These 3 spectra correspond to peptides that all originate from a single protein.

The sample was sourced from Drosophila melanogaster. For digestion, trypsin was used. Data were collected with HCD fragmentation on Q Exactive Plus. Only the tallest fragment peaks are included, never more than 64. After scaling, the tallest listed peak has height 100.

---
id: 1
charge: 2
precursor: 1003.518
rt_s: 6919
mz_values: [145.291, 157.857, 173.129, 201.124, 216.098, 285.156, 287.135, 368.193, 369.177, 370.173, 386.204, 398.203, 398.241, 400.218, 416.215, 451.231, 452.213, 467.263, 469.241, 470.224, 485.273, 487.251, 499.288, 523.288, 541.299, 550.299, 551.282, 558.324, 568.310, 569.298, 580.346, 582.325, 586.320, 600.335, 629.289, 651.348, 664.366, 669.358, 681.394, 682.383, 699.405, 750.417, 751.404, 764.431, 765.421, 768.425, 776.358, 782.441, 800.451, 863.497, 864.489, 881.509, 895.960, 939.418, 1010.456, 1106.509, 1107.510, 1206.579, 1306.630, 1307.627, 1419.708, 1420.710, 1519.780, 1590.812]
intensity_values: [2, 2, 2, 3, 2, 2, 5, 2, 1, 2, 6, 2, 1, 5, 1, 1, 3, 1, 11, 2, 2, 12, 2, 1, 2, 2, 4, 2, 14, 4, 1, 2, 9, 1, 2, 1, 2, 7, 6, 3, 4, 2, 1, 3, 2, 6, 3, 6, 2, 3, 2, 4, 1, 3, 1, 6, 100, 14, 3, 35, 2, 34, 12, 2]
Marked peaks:
- 173.129: a2
- 201.124: b2
- 216.098: int. TN
- 285.156: int. NAV
- 287.135: int. TNA
- 386.204: int. VTNA
- 398.203: b4-H2O
- 398.241: int. NAVI
- 400.218: y3
- 416.215: b4
- 469.241: b5-H2O
- 470.224: b5-NH3
- 487.251: b5
- 558.324: a6
- 568.310: b6-H2O
- 569.298: b6-NH3
- 586.320: b6
- 629.289: y5
- 681.394: b7-H2O
- 682.383: b7-NH3
- 699.405: b7
- 776.358: y6
- 782.441: b8-H2O
- 800.451: b8
- 881.509: b9-H2O
- 939.418: y7
- 1010.456: y8
- 1107.510: y9
- 1206.579: y10
- 1307.627: y11
- 1420.710: y12
- 1519.780: y13
- 1590.812: y14
Leading candidate: TVTNAVITVPAYFNDSQR(+10) [very high, 99%]

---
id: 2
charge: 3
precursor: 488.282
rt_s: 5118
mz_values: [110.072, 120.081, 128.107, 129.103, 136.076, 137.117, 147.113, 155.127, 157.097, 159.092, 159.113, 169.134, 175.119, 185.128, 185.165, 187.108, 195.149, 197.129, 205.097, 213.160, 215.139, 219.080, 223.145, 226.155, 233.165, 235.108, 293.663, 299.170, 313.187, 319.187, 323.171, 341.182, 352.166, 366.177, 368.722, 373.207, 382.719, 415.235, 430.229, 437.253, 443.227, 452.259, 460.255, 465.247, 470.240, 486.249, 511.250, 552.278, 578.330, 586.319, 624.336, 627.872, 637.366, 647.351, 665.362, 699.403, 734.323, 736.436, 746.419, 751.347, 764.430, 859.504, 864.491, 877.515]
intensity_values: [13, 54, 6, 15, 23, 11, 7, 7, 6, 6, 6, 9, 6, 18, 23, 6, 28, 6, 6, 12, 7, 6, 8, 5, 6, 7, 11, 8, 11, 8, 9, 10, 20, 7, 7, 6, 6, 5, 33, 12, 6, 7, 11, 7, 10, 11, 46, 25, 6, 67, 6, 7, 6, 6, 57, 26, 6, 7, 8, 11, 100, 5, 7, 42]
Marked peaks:
- 110.072: imm(H)
- 129.103: int. VG-CO
- 157.097: int. VG
- 159.113: a2
- 185.128: y1
- 185.165: int. VI-CO
- 187.108: b2
- 213.160: int. VI
- 293.663: y6 2+
- 366.177: int. IHD
- 373.207: y3
- 382.719: b7 2+
- 430.229: y4
- 437.253: b4
- 465.247: int. VIHD
- 552.278: b5
- 586.319: y6
- 637.366: a6
- 647.351: b6-H2O
- 665.362: b6
- 699.403: y7
- 736.436: a7
- 746.419: b7-H2O
- 764.430: b7
- 859.504: b8-H2O
- 877.515: b8
Leading candidate: SVIHDIVLVGGSTR(+10) [very high, 99%]

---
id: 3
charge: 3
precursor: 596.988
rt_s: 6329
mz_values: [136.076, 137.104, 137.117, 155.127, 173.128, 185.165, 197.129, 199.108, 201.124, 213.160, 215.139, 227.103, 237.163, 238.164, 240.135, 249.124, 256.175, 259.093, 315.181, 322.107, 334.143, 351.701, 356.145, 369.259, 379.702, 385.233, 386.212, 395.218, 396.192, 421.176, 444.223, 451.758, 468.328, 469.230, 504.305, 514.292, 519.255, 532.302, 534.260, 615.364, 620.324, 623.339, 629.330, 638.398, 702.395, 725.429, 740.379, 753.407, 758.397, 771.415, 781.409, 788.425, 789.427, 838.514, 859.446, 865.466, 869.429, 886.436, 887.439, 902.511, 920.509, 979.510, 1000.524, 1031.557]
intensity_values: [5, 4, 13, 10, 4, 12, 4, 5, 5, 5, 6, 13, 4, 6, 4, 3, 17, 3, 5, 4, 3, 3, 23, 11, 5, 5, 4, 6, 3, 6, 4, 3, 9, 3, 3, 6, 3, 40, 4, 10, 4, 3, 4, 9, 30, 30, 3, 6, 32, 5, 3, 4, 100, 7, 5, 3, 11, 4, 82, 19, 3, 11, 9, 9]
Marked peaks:
- 137.117: y1-H2O
- 155.127: y1
- 173.128: int. IS-CO
- 185.165: int. VL-CO
- 197.129: int. LT-H2O
- 199.108: int. PE-CO
- 201.124: int. IS
- 213.160: int. VL
- 215.139: int. LT
- 227.103: int. PE
- 238.164: b2
- 249.124: int. TF
- 256.175: y2
- 259.093: int. EE
- 315.181: b5 2+
- 322.107: int. SSM(ox)
- 334.143: int. SM(ox)V
- 351.701: y6 2+
- 356.145: int. PEE
- 369.259: y3
- 379.702: b6 2+
- 385.233: b3
- 386.212: y7-H2O 2+
- 395.218: y7 2+
- 396.192: int. TFF
- 421.176: int. SSM(ox)V
- 444.223: b7 2+
- 451.758: y8 2+
- 468.328: y4
- 469.230: int. PEEI
- 504.305: a4
- 514.292: b4-H2O
- 532.302: b4
- 615.364: y5
- 620.324: y11-H2O 2+
- 629.330: y11 2+
- 638.398: y6-CH4SO
- 702.395: y6
- 725.429: y7-CH4SO
- 740.379: b6-H2O
- 758.397: b6
- 771.415: y7-H2O
- 789.427: y7
- 838.514: y8-CH4SO
- 859.446: a7
- 869.429: b7-H2O
- 887.439: b7
- 902.511: y8
- 1000.524: b8
- 1031.557: y9
Leading candidate: K(+8)TFFPEEISSM(ox)VLTK(+8) [very high, 99%]

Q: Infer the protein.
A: Heat shock 70 kDa protein cognate 4 (Hsc70-4, P11147).

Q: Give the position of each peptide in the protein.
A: KTFFPEEISSMVLTK (112-126), TVTNAVITVPAYFNDSQR (138-155), SVIHDIVLVGGSTR (329-342).

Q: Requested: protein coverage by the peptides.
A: 47 of the 651 residues, or 7%.